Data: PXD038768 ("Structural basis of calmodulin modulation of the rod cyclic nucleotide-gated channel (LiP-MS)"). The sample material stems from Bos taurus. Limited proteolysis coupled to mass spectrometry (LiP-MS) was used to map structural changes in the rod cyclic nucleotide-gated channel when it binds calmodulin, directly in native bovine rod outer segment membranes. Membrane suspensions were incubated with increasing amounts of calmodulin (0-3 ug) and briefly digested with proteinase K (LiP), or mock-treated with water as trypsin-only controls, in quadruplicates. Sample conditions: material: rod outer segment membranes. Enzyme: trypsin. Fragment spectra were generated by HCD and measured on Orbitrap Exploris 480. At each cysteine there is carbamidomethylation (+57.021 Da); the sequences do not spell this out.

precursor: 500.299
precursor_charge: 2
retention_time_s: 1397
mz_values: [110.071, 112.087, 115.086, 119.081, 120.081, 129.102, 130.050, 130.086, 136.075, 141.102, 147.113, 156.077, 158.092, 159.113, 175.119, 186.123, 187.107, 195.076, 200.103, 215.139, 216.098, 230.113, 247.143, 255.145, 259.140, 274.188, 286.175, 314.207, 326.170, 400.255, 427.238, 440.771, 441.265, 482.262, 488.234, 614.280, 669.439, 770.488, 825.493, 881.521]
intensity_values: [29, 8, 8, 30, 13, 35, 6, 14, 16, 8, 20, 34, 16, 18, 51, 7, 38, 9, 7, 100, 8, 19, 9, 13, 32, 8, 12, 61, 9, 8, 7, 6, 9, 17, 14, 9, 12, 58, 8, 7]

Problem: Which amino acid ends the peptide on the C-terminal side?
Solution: Lysine (K)

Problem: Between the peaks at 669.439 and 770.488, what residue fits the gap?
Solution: For a gap of 101.049, the match is threonine (T), with residue mass 101.048.

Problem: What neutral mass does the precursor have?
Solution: 998.583 Da, calculated as (m/z − 1.00728) × 2.

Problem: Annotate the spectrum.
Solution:
- 147.11: y1 +K
- 400.26: y4 +PGV
- 669.44: y6 +LR
- 770.49: y7 +T
- 230.11: b2 +TQ
- 129.10: y1-H2O
- 130.09: y1-NH3
- 286.18: y3-NH3
- 881.52: y8-NH3
- 440.77: y8-H2O(2+)
- 441.27: y8-NH3(2+)
- 112.09: imm(R-NH3)

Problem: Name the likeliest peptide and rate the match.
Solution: TQTLRPGVK
Certainty: 0.98
Lower-ranked matches: nothing close

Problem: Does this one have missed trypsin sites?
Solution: No missed sites.

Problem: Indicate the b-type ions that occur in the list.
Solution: b2.

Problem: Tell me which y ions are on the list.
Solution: y1, y4, y6 and y7.

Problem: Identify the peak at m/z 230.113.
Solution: Assignment for m/z 230.113: b2, i.e. the first 2 residues (TQ), charge 1+.